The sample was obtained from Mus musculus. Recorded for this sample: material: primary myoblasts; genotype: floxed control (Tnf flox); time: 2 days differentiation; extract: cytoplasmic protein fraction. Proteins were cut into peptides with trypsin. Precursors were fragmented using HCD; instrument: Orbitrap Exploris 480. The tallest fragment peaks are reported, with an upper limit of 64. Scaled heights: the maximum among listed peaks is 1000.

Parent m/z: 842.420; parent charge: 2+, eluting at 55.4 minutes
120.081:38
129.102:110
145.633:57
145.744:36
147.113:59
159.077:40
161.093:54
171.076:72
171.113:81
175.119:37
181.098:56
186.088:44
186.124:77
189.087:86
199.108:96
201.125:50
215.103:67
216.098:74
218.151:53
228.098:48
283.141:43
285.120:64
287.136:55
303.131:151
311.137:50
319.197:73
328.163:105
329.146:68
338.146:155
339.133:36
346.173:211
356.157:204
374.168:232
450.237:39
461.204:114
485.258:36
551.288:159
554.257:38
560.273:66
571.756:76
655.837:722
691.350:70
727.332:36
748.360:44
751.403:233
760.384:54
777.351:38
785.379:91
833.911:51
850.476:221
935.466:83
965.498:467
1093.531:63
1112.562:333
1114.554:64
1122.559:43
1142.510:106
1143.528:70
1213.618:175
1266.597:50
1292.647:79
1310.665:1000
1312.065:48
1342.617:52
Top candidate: STGGAPTFN[Deamidated]VTVTMTAK (confident)
PTMs: deamidation on N9; Bonds covered: 13 of 16; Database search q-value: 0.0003; Species: Mus musculus
Assigned peaks: imm(F) (120.081) | y1-H2O (129.102) | y1 (147.113) | int TG (159.077) | a2 (161.093) | b2-H2O (171.076) | int PT-CO (171.113) | int PT-H2O (181.098) | int GGA (186.088) | b2 (189.087) | int PT (199.108) | y2-NH3 (201.125) | int N[Deamidated]V (215.103) | int TGG (216.098) | y2 (218.151) | b3-H2O (228.098) | int GGAP (283.141) | b4-H2O (285.120) | int TGGA (287.136) | b4 (303.131) | y3 (319.197) | a5 (346.173) | b5-H2O (356.157) | b5 (374.168) | y4 (450.237) | int PTFN[Deamidated] (461.204) | y5 (551.288) | b7-H2O (554.257) | int PTFN[Deamidated]V (560.273) | y12²⁺ (655.837) | y13²⁺ (691.350) | y7 (751.403) | precursor-NH3²⁺ (833.911) | y8 (850.476) | y9 (965.498) | y10 (1112.562) | y11 (1213.618) | y12-H2O (1292.647) | y12 (1310.665)